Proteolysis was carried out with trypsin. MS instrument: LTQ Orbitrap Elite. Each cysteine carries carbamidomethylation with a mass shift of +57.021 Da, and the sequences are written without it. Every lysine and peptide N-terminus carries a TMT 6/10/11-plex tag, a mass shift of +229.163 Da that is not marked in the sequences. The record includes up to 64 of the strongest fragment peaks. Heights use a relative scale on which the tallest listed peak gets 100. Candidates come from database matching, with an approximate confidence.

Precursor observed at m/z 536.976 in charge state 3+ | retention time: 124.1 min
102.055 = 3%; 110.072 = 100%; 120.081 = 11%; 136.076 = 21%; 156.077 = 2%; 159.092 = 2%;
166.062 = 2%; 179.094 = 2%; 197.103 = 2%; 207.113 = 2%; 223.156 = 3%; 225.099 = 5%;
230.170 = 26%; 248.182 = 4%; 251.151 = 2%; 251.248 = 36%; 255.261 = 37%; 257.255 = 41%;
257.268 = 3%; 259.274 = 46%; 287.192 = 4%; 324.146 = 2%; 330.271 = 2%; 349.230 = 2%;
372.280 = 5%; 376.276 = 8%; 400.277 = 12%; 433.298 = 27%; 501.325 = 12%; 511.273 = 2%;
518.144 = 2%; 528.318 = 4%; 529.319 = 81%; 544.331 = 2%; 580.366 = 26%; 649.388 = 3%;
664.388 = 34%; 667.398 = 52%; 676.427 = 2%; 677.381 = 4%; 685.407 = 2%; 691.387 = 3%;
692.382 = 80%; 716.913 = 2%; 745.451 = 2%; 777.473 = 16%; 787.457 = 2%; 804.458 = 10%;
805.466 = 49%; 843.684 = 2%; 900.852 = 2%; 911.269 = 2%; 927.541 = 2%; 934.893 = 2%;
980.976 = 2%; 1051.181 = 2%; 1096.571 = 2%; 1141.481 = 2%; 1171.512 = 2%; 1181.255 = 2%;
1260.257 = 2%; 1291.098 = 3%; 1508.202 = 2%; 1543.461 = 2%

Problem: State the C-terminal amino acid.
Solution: Lysine (K)

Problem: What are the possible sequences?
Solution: GLEYLHSFGK 99%

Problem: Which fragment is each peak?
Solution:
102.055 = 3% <imm(E)>; 110.072 = 100% <imm(H)>; 120.081 = 11% <imm(F)>; 136.076 = 21% <imm(Y)>; 156.077 = 2% <unknown>; 159.092 = 2% <unknown>;
166.062 = 2% <unknown>; 179.094 = 2% <unknown>; 197.103 = 2% <int(HS-CO)>; 207.113 = 2% <unknown>; 223.156 = 3% <int(LH-CO)>; 225.099 = 5% <int(HS)>;
230.170 = 26% <tag ion>; 248.182 = 4% <unknown>; 251.151 = 2% <int(LH)>; 251.248 = 36% <unknown>; 255.261 = 37% <unknown>; 257.255 = 41% <unknown>;
257.268 = 3% <unknown>; 259.274 = 46% <unknown>; 287.192 = 4% <b1>; 324.146 = 2% <unknown>; 330.271 = 2% <unknown>; 349.230 = 2% <unknown>;
372.280 = 5% <a2>; 376.276 = 8% <y1>; 400.277 = 12% <b2>; 433.298 = 27% <y2>; 501.325 = 12% <a3>; 511.273 = 2% <unknown>;
518.144 = 2% <unknown>; 528.318 = 4% <unknown>; 529.319 = 81% <b3>; 544.331 = 2% <unknown>; 580.366 = 26% <y3>; 649.388 = 3% <y4-H2O>;
664.388 = 34% <a4>; 667.398 = 52% <y4>; 676.427 = 2% <unknown>; 677.381 = 4% <unknown>; 685.407 = 2% <unknown>; 691.387 = 3% <unknown>;
692.382 = 80% <b4>; 716.913 = 2% <unknown>; 745.451 = 2% <unknown>; 777.473 = 16% <a5>; 787.457 = 2% <b5-H2O>; 804.458 = 10% <y5>;
805.466 = 49% <b5>; 843.684 = 2% <unknown>; 900.852 = 2% <unknown>; 911.269 = 2% <unknown>; 927.541 = 2% <unknown>; 934.893 = 2% <unknown>;
980.976 = 2% <unknown>; 1051.181 = 2% <unknown>; 1096.571 = 2% <unknown>; 1141.481 = 2% <unknown>; 1171.512 = 2% <unknown>; 1181.255 = 2% <unknown>;
1260.257 = 2% <unknown>; 1291.098 = 3% <unknown>; 1508.202 = 2% <unknown>; 1543.461 = 2% <unknown>

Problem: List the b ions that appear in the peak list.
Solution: b1, b2, b3, b4 and b5.

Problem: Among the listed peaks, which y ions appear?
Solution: y1, y2, y3, y4 and y5.